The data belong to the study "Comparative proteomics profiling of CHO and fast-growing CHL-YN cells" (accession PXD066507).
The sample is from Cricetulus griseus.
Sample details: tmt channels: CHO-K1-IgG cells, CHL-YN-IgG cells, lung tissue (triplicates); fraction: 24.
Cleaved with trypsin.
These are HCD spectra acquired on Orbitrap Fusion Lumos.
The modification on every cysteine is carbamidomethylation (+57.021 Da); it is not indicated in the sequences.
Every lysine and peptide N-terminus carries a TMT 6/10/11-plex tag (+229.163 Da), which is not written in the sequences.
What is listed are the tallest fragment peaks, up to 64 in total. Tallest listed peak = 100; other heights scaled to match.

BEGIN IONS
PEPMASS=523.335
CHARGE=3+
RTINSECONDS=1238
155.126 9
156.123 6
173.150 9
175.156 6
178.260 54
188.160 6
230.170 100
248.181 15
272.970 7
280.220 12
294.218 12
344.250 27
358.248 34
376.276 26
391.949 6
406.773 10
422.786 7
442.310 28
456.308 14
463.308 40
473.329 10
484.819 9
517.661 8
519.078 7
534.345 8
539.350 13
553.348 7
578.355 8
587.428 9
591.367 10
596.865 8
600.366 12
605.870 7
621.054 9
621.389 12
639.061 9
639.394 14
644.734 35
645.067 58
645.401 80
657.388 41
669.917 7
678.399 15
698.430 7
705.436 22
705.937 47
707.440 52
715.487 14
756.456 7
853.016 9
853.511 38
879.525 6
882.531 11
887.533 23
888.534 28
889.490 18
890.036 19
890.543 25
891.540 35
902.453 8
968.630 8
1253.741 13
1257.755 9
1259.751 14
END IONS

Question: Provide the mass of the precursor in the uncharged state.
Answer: 1566.983 Da [(m/z − 1.00728) × 3].

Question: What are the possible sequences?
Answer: KQPVGHSK
Probability correct: 99%

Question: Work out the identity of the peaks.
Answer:
whole tag	230.170
b1++	294.218
b2++	358.248
y1	376.276
b3++	406.773
b4++	456.308
y2	463.308
b5++	484.819
precursor-NH3+++	517.661
b6++	553.348
b1	587.428
b7++	596.865
y3	600.366
y4	657.388
b2	715.487
y5	756.456
y6	853.511
b5	968.630

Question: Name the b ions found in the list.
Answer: b1, b2, b3, b4, b5, b6 and b7.

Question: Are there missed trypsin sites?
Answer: Count: 1. Location: after K1.

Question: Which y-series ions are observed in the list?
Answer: y1, y2, y3, y4, y5 and y6.